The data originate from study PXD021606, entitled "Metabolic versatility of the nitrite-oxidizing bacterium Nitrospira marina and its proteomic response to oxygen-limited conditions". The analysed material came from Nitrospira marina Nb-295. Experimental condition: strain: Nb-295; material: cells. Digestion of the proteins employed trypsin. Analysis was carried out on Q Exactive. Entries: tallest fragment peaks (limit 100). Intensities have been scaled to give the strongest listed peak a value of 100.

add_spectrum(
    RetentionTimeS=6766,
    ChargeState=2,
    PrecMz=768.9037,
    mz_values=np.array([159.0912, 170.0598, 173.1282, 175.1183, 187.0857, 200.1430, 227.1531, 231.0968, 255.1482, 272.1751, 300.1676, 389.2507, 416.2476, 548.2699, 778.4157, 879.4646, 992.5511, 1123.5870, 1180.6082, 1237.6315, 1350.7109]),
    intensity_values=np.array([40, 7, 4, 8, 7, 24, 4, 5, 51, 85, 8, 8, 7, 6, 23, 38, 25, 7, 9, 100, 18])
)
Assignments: 175.12: y1 +R | 389.25: y3 +TI | 778.42: y6 +NFQ | 879.46: y7 +T | 992.55: y8 +L | 1123.59: y9 +M | 1180.61: y10 +G | 1237.63: y11 +G | 1350.71: y12 +L | 300.17: b2 +WL | 272.18: a2 | 159.09: Imm-W
Ranking:
1. WLGGMLTNFQTIR (very high)
Molecular formula: C70H109N19O18S; Error: +0.6 ppm; Intensity explained: 76%